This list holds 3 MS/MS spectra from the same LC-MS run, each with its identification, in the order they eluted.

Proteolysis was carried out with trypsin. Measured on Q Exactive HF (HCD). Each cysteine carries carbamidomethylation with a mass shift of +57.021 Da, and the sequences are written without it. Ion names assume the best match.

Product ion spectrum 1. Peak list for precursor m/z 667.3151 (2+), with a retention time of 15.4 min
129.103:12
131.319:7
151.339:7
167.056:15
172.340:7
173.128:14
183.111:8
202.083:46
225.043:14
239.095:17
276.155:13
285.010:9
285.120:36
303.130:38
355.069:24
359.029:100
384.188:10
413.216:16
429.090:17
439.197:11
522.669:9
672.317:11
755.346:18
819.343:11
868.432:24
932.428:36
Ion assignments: 276.155 is y2 +EK, 413.216 is y3 +H, 672.317 is y5 +MQ, 819.343 is y6 +M[Oxidation], 932.428 is y7 +I, 202.083 is b2 +SN, 303.130 is b3 +T, 129.103 is y1-H2O, 755.346 is y6-CH4SO, 868.432 is y7-CH4SO, 285.120 is b3-H2O, 384.188 is b4-H2O
Ranked matches:
#1 SNTVIM[Oxidation]MQHEK, probability 90%
#2 SNTVIMM[Oxidation]QHEK, probability 10%
Localization is not certain.

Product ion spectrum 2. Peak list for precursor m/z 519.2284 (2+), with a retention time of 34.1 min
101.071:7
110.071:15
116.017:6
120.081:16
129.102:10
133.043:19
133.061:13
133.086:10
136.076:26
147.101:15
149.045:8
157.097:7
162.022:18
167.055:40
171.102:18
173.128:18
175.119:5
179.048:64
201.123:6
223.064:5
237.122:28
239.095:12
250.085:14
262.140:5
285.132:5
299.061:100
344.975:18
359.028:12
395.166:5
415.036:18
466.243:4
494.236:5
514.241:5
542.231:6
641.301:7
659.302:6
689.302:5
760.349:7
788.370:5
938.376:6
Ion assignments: 179.048 is y1 +C, 250.085 is y2 +A, 938.376 is y8, 157.097 is b2 +VG, 494.236 is b5 +EAH, 641.301 is b6 +F, 788.370 is b7 +F, 129.102 is a2, 466.243 is a5, 395.166 is int GEAH, 110.071 is imm. H, 120.081 is imm. F, 133.043 is imm. C(cam)
Ranked matches:
#1 VGEAHFFAC, probability 99%

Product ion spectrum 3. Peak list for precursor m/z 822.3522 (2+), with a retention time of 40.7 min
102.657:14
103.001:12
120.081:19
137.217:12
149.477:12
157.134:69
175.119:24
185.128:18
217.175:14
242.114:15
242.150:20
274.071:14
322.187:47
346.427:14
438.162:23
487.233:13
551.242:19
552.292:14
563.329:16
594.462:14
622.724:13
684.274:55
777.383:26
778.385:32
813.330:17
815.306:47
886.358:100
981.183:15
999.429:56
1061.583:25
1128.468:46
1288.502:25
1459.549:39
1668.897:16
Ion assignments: 175.119 is y1 +R, 322.187 is y2 +F, 684.274 is y5 +SCD, 815.306 is y6 +M, 886.358 is y7 +A, 999.429 is y8 +L, 1128.468 is y9 +E, 1288.502 is y10 +C, 1459.549 is y13 +GGG, 185.128 is b2 +AL, 242.150 is b3 +G, 157.134 is a2, 120.081 is imm. F
Ranked matches:
#1 ALGGGCELAMSCDFR, probability 99%